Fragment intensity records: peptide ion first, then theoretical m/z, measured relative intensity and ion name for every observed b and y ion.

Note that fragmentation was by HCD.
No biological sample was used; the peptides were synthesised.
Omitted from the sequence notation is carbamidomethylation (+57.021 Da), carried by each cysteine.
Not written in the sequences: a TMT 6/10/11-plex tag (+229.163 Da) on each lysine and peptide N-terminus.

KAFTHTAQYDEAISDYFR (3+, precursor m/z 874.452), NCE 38
1. (175.119, 69%) (y1)
2. (294.218, 9%) (b1++)
3. (322.187, 9%) (y2)
4. (329.736, 15%) (b2++)
5. (403.270, 31%) (b3++)
6. (453.794, 49%) (b4++)
7. (485.251, 100%) (y3)
8. (522.324, 86%) (b5++)
9. (572.848, 52%) (b6++)
10. (587.428, 23%) (b1)
11. (600.278, 6%) (y4)
12. (608.366, 43%) (b7++)
13. (658.465, 12%) (b2)
14. (672.395, 36%) (b8++)
15. (687.310, 18%) (y5)
16. (753.927, 6%) (b9++)
17. (800.394, 11%) (y6)
18. (805.534, 27%) (b3)
19. (811.441, 31%) (b10++)
20. (871.431, 30%) (y7)
21. (875.962, 21%) (b11++)
22. (906.581, 28%) (b4)
23. (911.480, 7%) (b12++)
24. (1000.473, 41%) (y8)
25. (1043.640, 9%) (b5)
26. (1115.500, 22%) (y9)
27. (1278.564, 26%) (y10)
28. (1406.622, 8%) (y11)
29. (1477.659, 14%) (y12)
30. (1578.707, 7%) (y13)

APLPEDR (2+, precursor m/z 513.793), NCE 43
1. (175.119, 100%) (y1)
2. (290.146, 51%) (y2)
3. (301.207, 61%) (b1)
4. (398.260, 16%) (b2)
5. (511.344, 51%) (b3)
6. (516.241, 19%) (y4)
7. (629.325, 4%) (y5)
8. (726.378, 36%) (y6)
9. (737.440, 8%) (b5)

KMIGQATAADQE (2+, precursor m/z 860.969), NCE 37
1. (148.060, 6%) (y1)
2. (276.119, 7%) (y2)
3. (391.146, 4%) (y3)
4. (462.183, 2%) (y4)
5. (544.339, 90%) (b6++)
6. (587.428, 43%) (b1)
7. (594.862, 100%) (b7++)
8. (630.381, 45%) (b8++)
9. (665.899, 16%) (b9++)
10. (718.469, 29%) (b2)
11. (723.413, 64%) (b10++)
12. (787.442, 6%) (b11++)
13. (831.553, 22%) (b3)
14. (888.574, 18%) (b4)
15. (1016.633, 29%) (b5)
16. (1087.670, 21%) (b6)
17. (1188.718, 12%) (b7)
18. (1259.755, 8%) (b8)
19. (1330.792, 3%) (b9)
20. (1445.819, 7%) (b10)

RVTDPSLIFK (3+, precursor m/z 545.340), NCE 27
1. (351.211, 100%) (b4++)
2. (376.276, 5%) (y1)
3. (443.253, 3%) (b6++)
4. (499.795, 7%) (b7++)
5. (523.344, 12%) (y2)
6. (556.337, 6%) (b8++)
7. (636.428, 3%) (y3)
8. (701.414, 1%) (b4)
9. (933.597, 10%) (y6)

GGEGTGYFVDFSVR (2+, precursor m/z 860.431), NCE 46
1. (175.119, 100%) (y1)
2. (274.187, 13%) (y2)
3. (287.192, 20%) (b1)
4. (344.213, 16%) (b2)
5. (361.219, 10%) (y3)
6. (473.256, 30%) (b3)
7. (508.288, 74%) (y4)
8. (530.277, 18%) (b4)
9. (623.315, 4%) (y5)
10. (631.325, 20%) (b5)
11. (688.346, 69%) (b6)
12. (722.383, 2%) (y6)
13. (851.410, 34%) (b7)
14. (869.452, 2%) (y7)
15. (998.478, 8%) (b8)
16. (1089.536, 1%) (y9)
17. (1212.573, 4%) (b10)
18. (1247.605, 1%) (y11)

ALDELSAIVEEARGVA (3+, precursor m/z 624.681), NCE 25
1. (402.246, 10%) (y4)
2. (415.722, 13%) (y8++)
3. (472.264, 7%) (y9++)
4. (473.283, 19%) (y5)
5. (529.318, 7%) (b3)
6. (602.326, 33%) (y6)
7. (658.361, 26%) (b4)
8. (731.368, 83%) (y7)
9. (771.445, 21%) (b5)
10. (813.949, 40%) (b13++)
11. (830.437, 93%) (y8)
12. (842.459, 100%) (b14++)
13. (858.477, 15%) (b6)
14. (891.994, 22%) (b15++)
15. (929.514, 92%) (b7)
16. (943.521, 23%) (y9)
17. (1014.558, 7%) (y10)
18. (1042.598, 29%) (b8)
19. (1101.590, 5%) (y11)
20. (1141.667, 5%) (b9)

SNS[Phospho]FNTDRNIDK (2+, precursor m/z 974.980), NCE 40
1. (317.202, 18%) (b1)
2. (376.276, 100%) (y1)
3. (431.245, 21%) (b2)
4. (491.303, 15%) (y2)
5. (602.828, 4%) (y8++)
6. (604.387, 6%) (y3)
7. (676.362, 8%) (y9++)
8. (718.430, 13%) (y4)
9. (874.531, 23%) (y5)
10. (1351.717, 4%) (y9)

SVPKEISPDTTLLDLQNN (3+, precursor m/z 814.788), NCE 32
1. (133.061, 9%) (y1)
2. (247.104, 24%) (y2)
3. (317.202, 3%) (b1)
4. (375.162, 8%) (y3)
5. (416.271, 8%) (b2)
6. (435.794, 2%) (b4++)
7. (488.246, 2%) (y4)
8. (500.316, 6%) (b5++)
9. (556.858, 18%) (b6++)
10. (600.374, 33%) (b7++)
11. (706.414, 28%) (b9++)
12. (756.937, 13%) (b10++)
13. (807.461, 59%) (b11++)
14. (864.003, 57%) (b12++)
15. (920.545, 23%) (b13++)
16. (978.059, 100%) (b14++)
17. (1034.601, 14%) (b15++)
18. (1098.630, 7%) (b16++)
19. (1199.740, 2%) (b7)

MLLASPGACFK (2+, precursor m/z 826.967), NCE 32
1. (361.211, 39%) (b1)
2. (376.276, 19%) (y1)
3. (454.747, 6%) (y6++)
4. (474.295, 52%) (b2)
5. (498.263, 3%) (y7++)
6. (523.344, 12%) (y2)
7. (587.379, 59%) (b3)
8. (658.416, 61%) (b4)
9. (683.375, 13%) (y3)
10. (745.448, 65%) (b5)
11. (754.412, 7%) (y4)
12. (811.433, 9%) (y5)
13. (899.522, 4%) (b7)
14. (908.486, 100%) (y6)
15. (970.559, 5%) (b8)
16. (995.518, 52%) (y7)
17. (1066.555, 44%) (y8)
18. (1130.590, 6%) (b9)
19. (1179.639, 29%) (y9)
20. (1277.658, 4%) (b10)
21. (1292.723, 19%) (y10)

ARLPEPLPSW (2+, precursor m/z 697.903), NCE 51
1. (205.097, 88%) (y1)
2. (292.129, 100%) (y2)
3. (301.207, 59%) (b1)
4. (389.182, 22%) (y3)
5. (398.748, 44%) (b5++)
6. (447.274, 56%) (b6++)
7. (457.308, 100%) (b2)
8. (570.393, 16%) (b3)
9. (667.445, 9%) (b4)
10. (796.488, 50%) (b5)
11. (893.541, 6%) (b6)

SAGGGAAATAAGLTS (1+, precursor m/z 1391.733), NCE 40
1. (207.098, 2%) (y2)
2. (317.202, 44%) (b1)
3. (388.239, 31%) (b2)
4. (445.261, 24%) (b3)
5. (502.282, 25%) (b4)
6. (559.304, 68%) (b5)
7. (630.341, 100%) (b6)
8. (701.378, 85%) (b7)
9. (772.415, 53%) (b8)
10. (873.463, 27%) (b9)
11. (944.500, 10%) (b10)
12. (1015.537, 6%) (b11)
13. (1072.558, 5%) (b12)

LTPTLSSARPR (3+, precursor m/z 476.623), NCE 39
1. (175.119, 18%) (y1)
2. (250.159, 4%) (y4++)
3. (272.172, 23%) (y2)
4. (293.675, 7%) (y5++)
5. (337.191, 13%) (y6++)
6. (343.254, 30%) (b1)
7. (393.733, 7%) (y7++)
8. (428.273, 3%) (y3)
9. (444.302, 100%) (b2)
10. (492.783, 43%) (y9++)
11. (499.310, 5%) (y4)
12. (541.355, 2%) (b3)
13. (543.307, 23%) (y10++)
14. (578.848, 6%) (b9++)
15. (586.342, 11%) (y5)
16. (627.374, 8%) (b10++)
17. (642.402, 65%) (b4)
18. (673.374, 29%) (y6)
19. (755.486, 9%) (b5)
20. (786.458, 7%) (y7)
21. (887.506, 5%) (y8)
22. (984.559, 11%) (y9)
23. (1085.606, 2%) (y10)

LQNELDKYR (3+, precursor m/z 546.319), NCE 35
1. (175.119, 51%) (y1)
2. (338.182, 7%) (y2)
3. (343.254, 27%) (b1)
4. (348.224, 100%) (y3++)
5. (405.737, 8%) (y4++)
6. (462.279, 40%) (y5++)
7. (471.313, 25%) (b2)
8. (526.801, 3%) (y6++)
9. (583.822, 5%) (y7++)
10. (585.356, 25%) (b3)
11. (647.851, 14%) (y8++)
12. (650.387, 15%) (b7++)
13. (695.440, 6%) (y3)
14. (714.398, 33%) (b4)
15. (731.919, 23%) (b8++)
16. (810.467, 4%) (y4)
17. (827.482, 3%) (b5)
18. (923.551, 2%) (y5)
19. (942.509, 18%) (b6)
20. (1166.637, 2%) (y7)